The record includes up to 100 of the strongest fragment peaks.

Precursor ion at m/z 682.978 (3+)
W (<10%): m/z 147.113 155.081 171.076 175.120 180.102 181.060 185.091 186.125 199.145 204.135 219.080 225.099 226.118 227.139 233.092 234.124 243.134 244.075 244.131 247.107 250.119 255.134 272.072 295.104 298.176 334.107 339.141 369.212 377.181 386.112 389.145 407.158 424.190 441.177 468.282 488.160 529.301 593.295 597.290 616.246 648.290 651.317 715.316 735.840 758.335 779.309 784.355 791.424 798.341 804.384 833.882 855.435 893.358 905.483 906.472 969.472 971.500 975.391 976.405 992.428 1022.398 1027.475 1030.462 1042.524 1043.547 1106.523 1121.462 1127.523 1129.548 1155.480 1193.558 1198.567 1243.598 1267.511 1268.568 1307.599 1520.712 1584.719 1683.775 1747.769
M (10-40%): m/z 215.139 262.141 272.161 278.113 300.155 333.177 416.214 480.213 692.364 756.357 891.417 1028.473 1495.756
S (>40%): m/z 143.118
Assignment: (+57.02)-LEYNYNSHNVYIM(+15.99)ADK
Chance of being right: 0.65
Other contenders: LE(+57.02)YNYNSHNVYIM(+15.99)ADK (confidence 0.05)
Same sequence; the site is what is uncertain.
Measured neutral mass: 2045.912 Da
Peak labels (top candidate):
mz,ion
143.118,a1
272.161,a2
278.113,internal-YN
416.214,y4-64
300.155,b2
333.177,y3
262.141,y2
480.213,y4
692.364,y6-64
756.357,y6
969.472,y8
1747.769,y14
593.295,y5
147.113,y1
855.435,y7
1106.523,y9
529.301,y5-64
250.119,internal-YN-28
1683.775,y14-64
1193.558,y10
1520.712,y13-64
389.145,internal-EYN-18
244.131,y2-18
791.424,y7-64
225.099,internal-SH
1307.599,y11
339.141,internal-NSH
219.080,internal-M(+15.99)A
334.107,internal-M(+15.99)AD
1584.719,y13
407.158,internal-EYN
377.181,internal-NVY
735.840,y12^2+
441.177,internal-YNY
597.290,y10^2+
424.190,internal-YIM(+15.99)
784.355,b12^2+

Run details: Source organism: Verticillium dahliae JR2. Sample conditions: strain: JR2; material: mycelium; medium: potato dextrose medium; time: 72 h growth; extract: GFP-Trap affinity pull-down. Protease for the digest: trypsin. What were the spectra measured on? Q Exactive HF. Where isotope peaks gave a fragment's charge, it was converted to its singly charged m/z.